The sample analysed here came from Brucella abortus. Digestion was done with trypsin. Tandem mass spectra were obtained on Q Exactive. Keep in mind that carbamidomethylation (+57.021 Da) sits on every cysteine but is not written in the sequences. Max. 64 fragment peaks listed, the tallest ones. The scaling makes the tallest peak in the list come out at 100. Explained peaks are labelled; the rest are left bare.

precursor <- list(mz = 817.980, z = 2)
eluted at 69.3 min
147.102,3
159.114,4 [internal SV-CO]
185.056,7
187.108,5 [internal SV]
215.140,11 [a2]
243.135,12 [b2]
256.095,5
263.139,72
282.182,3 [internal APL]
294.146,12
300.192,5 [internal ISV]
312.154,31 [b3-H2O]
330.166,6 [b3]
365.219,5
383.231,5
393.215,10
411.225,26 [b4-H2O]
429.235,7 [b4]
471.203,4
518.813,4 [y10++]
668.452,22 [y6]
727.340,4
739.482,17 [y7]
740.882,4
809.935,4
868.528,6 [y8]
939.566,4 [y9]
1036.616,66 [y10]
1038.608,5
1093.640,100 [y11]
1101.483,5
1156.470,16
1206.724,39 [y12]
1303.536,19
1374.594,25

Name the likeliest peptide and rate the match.
EISVLGPAEAPLALVR - 0.99

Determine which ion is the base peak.
Peak m/z 1093.640 -> y11: the last 11 residues (GPAEAPLALVR), charge 1+.

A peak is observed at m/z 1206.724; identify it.
m/z 1206.724, ion y12, the last 12 residues (LGPAEAPLALVR), charge 1+.

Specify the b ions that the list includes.
b2, b3 and b4.

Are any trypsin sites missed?
No site was missed.